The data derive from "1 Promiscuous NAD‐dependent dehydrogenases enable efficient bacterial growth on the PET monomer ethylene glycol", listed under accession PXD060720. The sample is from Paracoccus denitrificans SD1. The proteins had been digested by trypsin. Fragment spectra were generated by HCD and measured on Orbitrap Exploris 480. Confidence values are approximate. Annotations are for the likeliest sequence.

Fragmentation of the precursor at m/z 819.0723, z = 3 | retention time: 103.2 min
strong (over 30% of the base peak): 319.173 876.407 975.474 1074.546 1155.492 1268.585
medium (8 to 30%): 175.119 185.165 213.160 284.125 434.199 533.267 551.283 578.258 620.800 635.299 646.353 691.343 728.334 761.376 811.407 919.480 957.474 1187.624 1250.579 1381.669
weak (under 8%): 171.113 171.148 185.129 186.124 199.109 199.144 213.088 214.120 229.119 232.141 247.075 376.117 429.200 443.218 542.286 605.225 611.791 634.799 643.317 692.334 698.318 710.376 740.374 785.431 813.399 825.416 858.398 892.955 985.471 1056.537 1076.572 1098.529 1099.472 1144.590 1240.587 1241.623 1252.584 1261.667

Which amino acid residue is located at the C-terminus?
Arginine, symbol R.

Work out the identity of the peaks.
internal-AV: 171.113
internal-VV-CO: 171.148
y1: 175.119
internal-LV-CO: 185.165
internal-VV: 199.144
internal-PD: 213.088
internal-LV: 213.160
internal-LD: 229.119
y2: 232.141
b3: 284.125
y3: 319.173
internal-VVDD: 429.200
y4: 434.199
y5: 533.267
b6: 551.283
internal-PAVM[Oxidation]LD: 643.317
y6: 646.353
b7: 698.318
y7: 761.376
b8: 811.407
parent-NH3+++: 813.399
y8-H2O: 858.398
y8: 876.407
y9-H2O: 957.474
y9: 975.474
y10-H2O: 1056.537
y10: 1074.546
b12: 1155.492
y11: 1187.624
a13: 1240.587
b13-H2O: 1250.579
b13: 1268.585
b14: 1381.669

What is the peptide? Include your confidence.
APDPAVM[Oxidation]LDGDGILVVDDLVDSGR
Certainty: 99%
Alternative assignments: none in contention

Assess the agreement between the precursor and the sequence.
The m/z calculates to 819.0722, so the error is +0.1 ppm.